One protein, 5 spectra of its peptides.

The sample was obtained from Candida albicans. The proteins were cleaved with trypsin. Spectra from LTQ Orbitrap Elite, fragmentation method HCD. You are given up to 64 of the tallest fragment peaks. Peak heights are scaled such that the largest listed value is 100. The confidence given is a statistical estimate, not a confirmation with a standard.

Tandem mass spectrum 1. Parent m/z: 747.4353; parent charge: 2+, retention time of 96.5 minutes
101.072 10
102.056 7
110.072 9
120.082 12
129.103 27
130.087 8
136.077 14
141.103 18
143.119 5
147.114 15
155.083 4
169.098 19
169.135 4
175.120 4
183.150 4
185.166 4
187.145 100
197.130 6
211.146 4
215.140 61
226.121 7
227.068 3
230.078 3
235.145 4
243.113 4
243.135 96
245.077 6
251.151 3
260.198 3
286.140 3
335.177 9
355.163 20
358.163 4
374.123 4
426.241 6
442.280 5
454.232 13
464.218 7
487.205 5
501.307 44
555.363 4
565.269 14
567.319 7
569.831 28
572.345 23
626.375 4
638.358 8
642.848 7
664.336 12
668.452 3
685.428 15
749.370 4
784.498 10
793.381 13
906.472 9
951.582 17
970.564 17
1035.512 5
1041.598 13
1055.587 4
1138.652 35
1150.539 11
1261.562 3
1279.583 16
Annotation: 243.135 -> b2+ | 215.140 -> a2+ | 501.307 -> y5+ | 1138.652 -> y12+ | 569.831 -> y12++ | 129.103 -> y1-H2O+ | 572.345 -> y6+ | 355.163 -> internal-PAGE | 169.098 -> internal-PA | 141.103 -> internal-PA-CO | 970.564 -> y10+ | 147.114 -> y1+ | 685.428 -> y7+ | 454.232 -> internal-PAGEV | 1041.598 -> y11+ | 784.498 -> y8+ | 130.087 -> y1-NH3+ | 567.319 -> internal-PAGEVI | 102.056 -> imm(E) | 226.121 -> internal-PAG | 183.150 -> internal-IP-CO | 626.375 -> y13++ | 155.083 -> internal-PG | 211.146 -> internal-IP | 260.198 -> y2+ | 286.140 -> internal-GEV
Suggested sequence: IEIPAGEVIAPGSIK
Est. probability: 0.99
Looks chimeric with: TLEDELEVTEGMK, 2+, precursor 747.36. Ions: 335.177 -> y3+ | 464.218 -> y4+ | 565.269 -> y5+ | 664.336 -> y6+ | 793.381 -> y7+ | 906.472 -> y8+ | 1035.512 -> y9+ | 1150.539 -> y10+ | 1279.583 -> y11+

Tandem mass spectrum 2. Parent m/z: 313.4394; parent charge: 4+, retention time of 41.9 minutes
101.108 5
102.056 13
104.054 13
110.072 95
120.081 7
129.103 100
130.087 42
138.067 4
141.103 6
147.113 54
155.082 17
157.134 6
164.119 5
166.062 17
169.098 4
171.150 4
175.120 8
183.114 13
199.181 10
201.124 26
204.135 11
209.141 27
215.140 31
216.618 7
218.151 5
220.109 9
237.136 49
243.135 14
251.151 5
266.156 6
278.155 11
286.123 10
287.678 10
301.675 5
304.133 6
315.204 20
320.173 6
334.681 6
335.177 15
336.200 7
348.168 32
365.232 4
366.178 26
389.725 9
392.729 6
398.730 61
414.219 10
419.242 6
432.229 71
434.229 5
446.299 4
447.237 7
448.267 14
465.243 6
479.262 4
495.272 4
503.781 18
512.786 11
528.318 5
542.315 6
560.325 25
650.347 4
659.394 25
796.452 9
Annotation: 129.103 -> y1-H2O+ | 110.072 -> imm(H) | 432.229 -> y4+ | 398.730 -> y7++ | 147.113 -> y1+ | 237.136 -> internal-VH | 130.087 -> y1-NH3+ | 348.168 -> internal-EVH-H2O | 215.140 -> internal-LE-CO | 209.141 -> internal-VH-CO | 366.178 -> internal-EVH | 659.394 -> y6+ | 560.325 -> y5+ | 503.781 -> y9-H2O++ | 155.082 -> internal-PG | 335.177 -> y3+ | 243.135 -> internal-LE | 448.267 -> y8++ | 104.054 -> imm(M) | 102.056 -> imm(E) | 512.786 -> y9++ | 278.155 -> y2+ | 414.219 -> y4-H2O+ | 199.181 -> a2+ | 286.123 -> internal-PGM | 796.452 -> y7+ | 216.618 -> y4++ | 266.156 -> y7+++ | 101.108 -> imm(K) | 365.232 -> internal-HVK | 479.262 -> internal-LEVH
Suggested sequence: ILEVHVKPGMK
Est. probability: 0.99

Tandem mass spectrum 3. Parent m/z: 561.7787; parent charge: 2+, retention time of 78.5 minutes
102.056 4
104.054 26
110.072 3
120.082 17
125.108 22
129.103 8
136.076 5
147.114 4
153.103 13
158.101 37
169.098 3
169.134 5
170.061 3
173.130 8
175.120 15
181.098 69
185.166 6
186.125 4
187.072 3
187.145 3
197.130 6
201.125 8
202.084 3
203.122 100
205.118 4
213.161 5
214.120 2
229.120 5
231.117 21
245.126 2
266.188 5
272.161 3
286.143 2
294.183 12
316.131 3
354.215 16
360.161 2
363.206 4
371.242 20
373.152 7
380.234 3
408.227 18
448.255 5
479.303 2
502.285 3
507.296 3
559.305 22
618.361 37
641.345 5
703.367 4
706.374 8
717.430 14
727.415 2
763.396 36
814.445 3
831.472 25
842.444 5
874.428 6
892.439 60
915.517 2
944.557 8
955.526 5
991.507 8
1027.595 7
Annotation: 203.122 -> a2+ | 892.439 -> y8+ | 763.396 -> y7+ | 104.054 -> imm(M) | 559.305 -> y5+ | 231.117 -> b2+ | 371.242 -> y3+ | 120.082 -> imm(F) | 354.215 -> y3-NH3+ | 175.120 -> y1+ | 706.374 -> y6+ | 201.125 -> internal-VE-CO | 991.507 -> y9+ | 197.130 -> internal-PV | 874.428 -> y8-H2O+ | 169.134 -> internal-PV-CO | 229.120 -> internal-VE | 102.056 -> imm(E) | 502.285 -> y4+ | 187.072 -> internal-EG | 286.143 -> internal-VEG | 360.161 -> b3+
Suggested sequence: MVEGFGMPVR
Est. probability: 0.99

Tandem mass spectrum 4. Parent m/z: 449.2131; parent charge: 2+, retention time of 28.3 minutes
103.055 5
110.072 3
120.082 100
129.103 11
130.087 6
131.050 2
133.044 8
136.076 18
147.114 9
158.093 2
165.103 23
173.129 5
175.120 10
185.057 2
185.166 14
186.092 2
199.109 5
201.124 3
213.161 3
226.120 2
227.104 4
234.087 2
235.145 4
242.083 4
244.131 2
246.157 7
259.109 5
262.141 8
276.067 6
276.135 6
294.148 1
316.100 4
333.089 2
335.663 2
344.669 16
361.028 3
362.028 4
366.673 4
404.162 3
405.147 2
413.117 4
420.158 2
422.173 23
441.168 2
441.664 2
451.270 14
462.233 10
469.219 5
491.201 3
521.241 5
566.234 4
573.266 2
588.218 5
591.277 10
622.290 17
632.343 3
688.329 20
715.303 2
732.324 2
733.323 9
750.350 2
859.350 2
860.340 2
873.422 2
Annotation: 120.082 -> imm(F) | 422.173 -> y3+ | 622.290 -> y5+ | 129.103 -> y1-H2O+ | 733.323 -> y6-NH3+ | 147.114 -> y1+ | 262.141 -> y2+ | 133.044 -> imm(C(cam)) | 276.135 -> b2+ | 130.087 -> y1-NH3+ | 276.067 -> internal-C(cam)D | 521.241 -> y4+ | 259.109 -> b2-NH3+ | 173.129 -> internal-TV-CO | 366.673 -> y6-H2O++ | 404.162 -> y3-H2O+ | 201.124 -> internal-TV | 405.147 -> y3-NH3+ | 244.131 -> y2-H2O+ | 750.350 -> y6+
Suggested sequence: FQTVC(cam)DK
Est. probability: 0.99

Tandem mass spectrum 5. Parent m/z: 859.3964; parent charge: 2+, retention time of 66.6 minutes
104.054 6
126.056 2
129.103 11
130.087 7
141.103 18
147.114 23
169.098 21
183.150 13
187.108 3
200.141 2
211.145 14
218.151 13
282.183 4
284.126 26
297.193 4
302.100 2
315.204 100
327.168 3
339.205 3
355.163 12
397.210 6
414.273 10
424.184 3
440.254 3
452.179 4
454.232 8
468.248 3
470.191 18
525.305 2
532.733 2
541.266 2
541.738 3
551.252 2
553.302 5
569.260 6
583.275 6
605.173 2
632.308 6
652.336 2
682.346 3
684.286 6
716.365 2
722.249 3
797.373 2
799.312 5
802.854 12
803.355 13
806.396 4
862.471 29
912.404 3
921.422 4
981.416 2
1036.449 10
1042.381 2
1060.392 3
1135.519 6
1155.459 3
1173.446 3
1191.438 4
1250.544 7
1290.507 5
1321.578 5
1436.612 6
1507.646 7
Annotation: 315.204 -> y3+ | 284.126 -> internal-PAD | 147.114 -> y1+ | 169.098 -> internal-PA | 470.191 -> internal-PADAD | 141.103 -> internal-PA-CO | 211.145 -> b2+ | 803.355 -> y15++ isotope | 218.151 -> y2+ | 183.150 -> a2+ | 802.854 -> y15++ | 355.163 -> internal-PADA | 129.103 -> y1-H2O+ | 414.273 -> y4+ | 1036.449 -> y9+ | 130.087 -> y1-NH3+ | 1507.646 -> y14+ | 1250.544 -> y11+ | 104.054 -> imm(M) | 569.260 -> internal-PADADV | 397.210 -> b4+ | 583.275 -> b6+ | 1135.519 -> y10+ | 1436.612 -> y13+ | 1321.578 -> y12+ | 297.193 -> y3-H2O+ | 282.183 -> b3+ | 806.396 -> y7+ | 921.422 -> y8+ | 682.346 -> b7+ | 1155.459 -> b11-H2O+ | 912.404 -> b9+ | 468.248 -> b5+ | 440.254 -> a5+ | 302.100 -> internal-DAD | 200.141 -> y2-H2O+ | 797.373 -> b8+
Suggested sequence: IPADADVDDC(cam)TMVPAK
Est. probability: 0.99

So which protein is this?
Type I HSP40 co-chaperone (YDJ1, A0A1D8PSQ3).

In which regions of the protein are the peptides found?
FQTVCDK (176-182), ILEVHVKPGMK (210-220), IEIPAGEVIAPGSIK (290-304), MVEGFGMPVR (305-314), IPADADVDDCTMVPAK (354-369).

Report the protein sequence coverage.
Residue count: 59 covered of 393 total (15%).